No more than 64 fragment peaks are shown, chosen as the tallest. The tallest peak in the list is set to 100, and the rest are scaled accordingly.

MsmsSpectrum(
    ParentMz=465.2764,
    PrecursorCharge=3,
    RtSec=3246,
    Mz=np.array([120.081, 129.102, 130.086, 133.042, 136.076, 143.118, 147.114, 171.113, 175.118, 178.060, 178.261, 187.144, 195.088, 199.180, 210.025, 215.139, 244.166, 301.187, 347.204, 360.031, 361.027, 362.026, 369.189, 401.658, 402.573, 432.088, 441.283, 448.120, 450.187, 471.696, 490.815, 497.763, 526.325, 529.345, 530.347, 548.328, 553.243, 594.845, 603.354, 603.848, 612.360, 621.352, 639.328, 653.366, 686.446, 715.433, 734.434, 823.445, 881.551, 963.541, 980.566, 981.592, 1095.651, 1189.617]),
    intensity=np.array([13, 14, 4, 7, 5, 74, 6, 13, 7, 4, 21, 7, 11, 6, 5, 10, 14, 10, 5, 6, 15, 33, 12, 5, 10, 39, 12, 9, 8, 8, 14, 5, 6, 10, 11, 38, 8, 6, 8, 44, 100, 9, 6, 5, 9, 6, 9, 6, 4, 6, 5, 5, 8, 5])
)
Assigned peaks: a2 (143.118) | y11-NH3²⁺ (603.848) | y10²⁺ (548.328) | y9²⁺ (490.815) | y2 (244.166) | y1-H2O (129.102) | b2 (171.113) | y8²⁺ (441.283) | y3 (301.187) | internal TL (215.139) | y11-H2O²⁺ (603.354) | y10 (1095.651) | internal TL-CO (187.144) | b9-NH3 (963.541) | y1 (147.114) | b9 (980.566) | y8 (881.551) | y1-NH3 (130.086)
Candidate: GLQDVLRPTLGPK
Confidence in the match: 0.99
Alternatives: none
Formula: C62H108N18O18
Bond coverage: 8 of 12
Protein: T-complex protein 1 subunit zeta-2 (Cct6b, Q61390)
Position in protein: 29-41
Neutral mass: 1392.807 Da
Order taken from the database: G1-L2, L6-T9

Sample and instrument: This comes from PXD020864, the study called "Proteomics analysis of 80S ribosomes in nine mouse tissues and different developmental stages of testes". Organism of origin: Mus musculus. 80S monosomes isolated; proteins extracted in urea buffer, trypsin digested, desalted on tC18 Sep-Pak; nanoLC (Easy-nLC 1200, PepMap C18 trap and 25 cm analytical column) coupled to Orbitrap Fusion Lumos. The sample: material: testis; time: adult; extract: 80S ribosome (monosome) proteins. For digestion, trypsin was used. Spectra were acquired by HCD fragmentation; the instrument was Orbitrap Fusion Lumos.